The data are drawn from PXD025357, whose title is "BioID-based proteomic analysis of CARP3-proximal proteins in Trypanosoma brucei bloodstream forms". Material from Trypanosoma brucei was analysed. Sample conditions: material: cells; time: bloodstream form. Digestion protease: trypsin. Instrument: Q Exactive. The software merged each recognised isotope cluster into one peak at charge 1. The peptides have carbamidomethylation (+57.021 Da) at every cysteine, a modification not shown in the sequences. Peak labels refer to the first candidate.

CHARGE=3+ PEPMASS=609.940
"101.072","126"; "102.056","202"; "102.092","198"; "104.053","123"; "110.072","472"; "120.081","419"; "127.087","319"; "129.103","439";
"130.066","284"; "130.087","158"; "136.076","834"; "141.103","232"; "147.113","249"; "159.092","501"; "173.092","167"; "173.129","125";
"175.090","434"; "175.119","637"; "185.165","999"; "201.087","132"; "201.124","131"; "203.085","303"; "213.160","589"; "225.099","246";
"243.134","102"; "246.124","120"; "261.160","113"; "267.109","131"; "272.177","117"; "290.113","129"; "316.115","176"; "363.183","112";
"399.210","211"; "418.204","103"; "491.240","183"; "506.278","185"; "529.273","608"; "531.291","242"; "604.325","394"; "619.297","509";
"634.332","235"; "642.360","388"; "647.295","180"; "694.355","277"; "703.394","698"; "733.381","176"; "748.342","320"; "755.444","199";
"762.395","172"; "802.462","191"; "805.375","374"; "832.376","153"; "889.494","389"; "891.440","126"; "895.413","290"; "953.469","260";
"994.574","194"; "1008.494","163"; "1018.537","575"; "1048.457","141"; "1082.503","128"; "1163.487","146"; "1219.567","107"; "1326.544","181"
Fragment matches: 101.07: immonium Q; 104.05: immonium M; 120.08: immonium F; 159.09: immonium W; 173.09: b2; 175.12: y1; 246.12: y5 2+; 363.18: y3; 491.24: y5
Likeliest peptide: ATSWSAFASGGAQDAGMGR
Confidence in the match: 50%
Next best: other 50%